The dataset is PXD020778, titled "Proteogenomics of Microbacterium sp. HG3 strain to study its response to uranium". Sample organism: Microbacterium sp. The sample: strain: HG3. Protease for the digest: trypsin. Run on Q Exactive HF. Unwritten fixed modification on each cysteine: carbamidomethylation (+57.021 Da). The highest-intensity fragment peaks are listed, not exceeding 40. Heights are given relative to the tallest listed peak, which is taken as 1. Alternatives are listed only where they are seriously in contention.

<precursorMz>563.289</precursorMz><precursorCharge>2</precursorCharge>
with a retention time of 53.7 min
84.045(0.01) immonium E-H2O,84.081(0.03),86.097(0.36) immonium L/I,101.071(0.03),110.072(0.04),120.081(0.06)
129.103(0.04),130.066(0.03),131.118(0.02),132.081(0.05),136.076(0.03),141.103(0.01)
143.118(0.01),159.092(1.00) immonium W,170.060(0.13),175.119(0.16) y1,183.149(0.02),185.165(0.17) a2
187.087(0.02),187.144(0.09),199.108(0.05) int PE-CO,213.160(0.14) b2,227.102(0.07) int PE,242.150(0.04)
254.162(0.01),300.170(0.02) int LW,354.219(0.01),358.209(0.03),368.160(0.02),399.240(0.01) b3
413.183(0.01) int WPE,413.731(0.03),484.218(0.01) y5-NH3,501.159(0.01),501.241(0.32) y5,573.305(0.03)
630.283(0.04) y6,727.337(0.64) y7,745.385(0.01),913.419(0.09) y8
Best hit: VLWPEPGGDR [0.99]
Modified residues: none; Intensity explained: 79%; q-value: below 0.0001; From protein: D-alanine--D-alanine ligase (ddl, A0AAJ5SLT5); Position in protein: 76-85